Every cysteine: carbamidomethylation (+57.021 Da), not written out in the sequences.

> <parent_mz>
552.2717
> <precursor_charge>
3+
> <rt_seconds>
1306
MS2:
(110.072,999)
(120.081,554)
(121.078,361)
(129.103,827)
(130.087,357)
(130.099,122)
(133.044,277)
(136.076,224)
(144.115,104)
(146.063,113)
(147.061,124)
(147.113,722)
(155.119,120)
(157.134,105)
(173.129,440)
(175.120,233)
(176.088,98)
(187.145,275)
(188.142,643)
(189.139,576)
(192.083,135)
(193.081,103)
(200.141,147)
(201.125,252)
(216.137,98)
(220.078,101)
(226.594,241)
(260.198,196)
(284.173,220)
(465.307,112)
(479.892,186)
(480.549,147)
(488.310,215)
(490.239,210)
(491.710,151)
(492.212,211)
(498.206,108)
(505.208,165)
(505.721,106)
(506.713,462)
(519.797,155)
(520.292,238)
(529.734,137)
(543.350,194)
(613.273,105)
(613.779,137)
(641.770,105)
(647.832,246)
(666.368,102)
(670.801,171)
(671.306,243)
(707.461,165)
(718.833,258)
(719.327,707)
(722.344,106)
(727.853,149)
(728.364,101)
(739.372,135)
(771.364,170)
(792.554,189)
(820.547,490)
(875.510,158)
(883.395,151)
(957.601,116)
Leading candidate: LSCGTGGM(ox)HHDLLLK, near certain
Modifications: oxidation on M8; Cleavages seen: 7 of 14; Neutral mass: 1653.793 Da; Stretches of unproven order: G4-M8, H9-L12
Annotation: y1 = 147.11, y2 = 260.20, y3 2+ = 187.15, y7 = 875.51, y12 2+ = 647.83, y13 2+ = 727.85, y14 2+ = 771.36, b2 = 201.13, b12 2+ = 641.77, y1-H2O = 129.10, y1-NH3 = 130.09, y13-H2O 2+ = 718.83, y13-NH3 2+ = 719.33, a2 = 173.13, immonium H = 110.07, immonium C(cam) = 133.04

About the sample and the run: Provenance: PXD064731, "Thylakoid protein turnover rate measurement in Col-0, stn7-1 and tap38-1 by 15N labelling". The sample was obtained from Arabidopsis thaliana. Thylakoid proteins reduced (TCEP), alkylated (iodoacetamide), trypsin in-solution digest, C18 desalting; nano-LC (Ultimate 3000, PepMap C18) on Orbitrap Exploris 240 with a long acetonitrile gradient; 15N metabolic labelling for turnover. Sample conditions: strain: Col-0; genotype: wild type; treatment: 15N metabolic labelling. The peptides come from proteins digested with trypsin. For these measurements the instrument was Orbitrap Exploris 240 and fragmentation was done by HCD.